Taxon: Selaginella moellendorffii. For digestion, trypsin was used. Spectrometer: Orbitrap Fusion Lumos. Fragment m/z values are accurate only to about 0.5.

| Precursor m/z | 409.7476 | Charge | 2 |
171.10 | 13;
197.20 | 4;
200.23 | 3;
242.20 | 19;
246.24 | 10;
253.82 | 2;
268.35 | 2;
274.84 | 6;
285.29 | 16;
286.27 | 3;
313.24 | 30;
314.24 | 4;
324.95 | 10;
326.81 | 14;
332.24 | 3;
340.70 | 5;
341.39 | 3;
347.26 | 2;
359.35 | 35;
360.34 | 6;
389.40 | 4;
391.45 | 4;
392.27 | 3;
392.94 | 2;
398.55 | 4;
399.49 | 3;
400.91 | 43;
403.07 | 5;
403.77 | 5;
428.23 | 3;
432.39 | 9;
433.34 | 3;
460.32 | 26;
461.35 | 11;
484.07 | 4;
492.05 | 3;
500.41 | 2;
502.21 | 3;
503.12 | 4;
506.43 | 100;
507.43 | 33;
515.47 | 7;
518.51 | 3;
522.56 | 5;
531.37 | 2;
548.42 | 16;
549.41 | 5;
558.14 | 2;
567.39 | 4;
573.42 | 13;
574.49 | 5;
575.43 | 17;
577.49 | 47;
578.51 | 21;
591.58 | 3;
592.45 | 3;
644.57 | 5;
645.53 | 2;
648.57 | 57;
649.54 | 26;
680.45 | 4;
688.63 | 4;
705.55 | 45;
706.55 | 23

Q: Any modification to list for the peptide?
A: None to report.

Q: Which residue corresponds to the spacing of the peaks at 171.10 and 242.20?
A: A difference of 71.10 is observed; it matches alanine (A), residue mass 71.04.

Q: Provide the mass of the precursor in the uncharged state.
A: 817.481 Da, calculated as (m/z − 1.00728) × 2.

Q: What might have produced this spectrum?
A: LGAAFIAR
Estimated confidence: very strong, 99%

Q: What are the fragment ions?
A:
- y2, 246.24
- y3, 359.35
- y4, 506.43
- y5, 577.49
- y6, 648.57
- y6++, 324.95
- y7, 705.55
- b2, 171.10
- b3, 242.20
- b4, 313.24
- b5, 460.32
- b6, 573.42
- b7, 644.57
- a4, 285.29
- precursor-H2O++, 400.91
- y3 isotope, 360.34
- b5 isotope, 461.35
- y4 isotope, 507.43
- b6 isotope, 574.49
- y5 isotope, 578.51
- b7 isotope, 645.53
- y6 isotope, 649.54
- y7 isotope, 706.55

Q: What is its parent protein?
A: Aspartate aminotransferase (SELMODRAFT_236735, D8TCS0), residues 117 to 124 (other genes whose proteins hold it: 1).